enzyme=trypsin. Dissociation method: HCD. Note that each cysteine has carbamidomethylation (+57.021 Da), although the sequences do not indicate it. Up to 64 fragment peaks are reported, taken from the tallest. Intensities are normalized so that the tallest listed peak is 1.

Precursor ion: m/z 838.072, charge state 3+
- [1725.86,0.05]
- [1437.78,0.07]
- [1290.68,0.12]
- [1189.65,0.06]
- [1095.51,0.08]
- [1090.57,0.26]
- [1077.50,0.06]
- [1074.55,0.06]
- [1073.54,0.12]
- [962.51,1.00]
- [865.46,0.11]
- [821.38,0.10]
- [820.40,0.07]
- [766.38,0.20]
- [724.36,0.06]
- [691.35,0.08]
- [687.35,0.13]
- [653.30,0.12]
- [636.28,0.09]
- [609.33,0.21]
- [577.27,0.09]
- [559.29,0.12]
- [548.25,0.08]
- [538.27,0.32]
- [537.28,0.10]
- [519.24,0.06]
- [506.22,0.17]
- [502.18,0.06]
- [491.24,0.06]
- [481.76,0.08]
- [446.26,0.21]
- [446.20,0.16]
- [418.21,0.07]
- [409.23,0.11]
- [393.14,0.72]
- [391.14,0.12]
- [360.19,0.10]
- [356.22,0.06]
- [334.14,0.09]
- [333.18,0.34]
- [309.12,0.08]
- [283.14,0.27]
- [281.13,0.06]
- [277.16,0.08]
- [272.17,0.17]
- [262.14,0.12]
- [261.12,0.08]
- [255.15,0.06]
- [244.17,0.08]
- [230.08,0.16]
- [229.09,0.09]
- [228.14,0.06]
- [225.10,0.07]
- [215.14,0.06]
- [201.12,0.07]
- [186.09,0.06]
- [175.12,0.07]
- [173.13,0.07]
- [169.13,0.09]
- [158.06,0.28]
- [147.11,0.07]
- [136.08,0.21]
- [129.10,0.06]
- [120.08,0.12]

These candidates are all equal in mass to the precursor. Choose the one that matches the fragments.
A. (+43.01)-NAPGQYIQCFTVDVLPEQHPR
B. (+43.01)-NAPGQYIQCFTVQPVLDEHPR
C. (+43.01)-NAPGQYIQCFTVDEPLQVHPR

Answer: B
Matched b and y ion counts: 11 for A, 14 for B and 10 for C.

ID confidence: near certain
Explained peaks:
  120.08 Imm-F
  136.08 Imm-Y
  158.06 b1
  173.13 internal-TV-CO
  175.12 y1
  186.09 internal-GQ
  201.12 internal-TV
  228.14 internal-VQ
  229.09 b2
  255.15 y2-NH3
  261.12 y4-NH3²⁺
  272.17 y2
  277.16 internal-YI
  283.14 internal-PGQ
  309.12 b3-NH3
  409.23 y3
  446.20 internal-PGQY
  481.76 y8²⁺
  537.28 y9-NH3²⁺
  538.27 y4
  559.29 internal-PGQYI
  636.28 y5-NH3
  653.30 y5
  687.35 internal-PGQYIQ
  691.35 internal-PVLDEH
  766.38 y6
  865.46 y7
  962.51 y8
  1073.54 y9-NH3
  1090.57 y9
  1189.65 y10
  1290.68 y11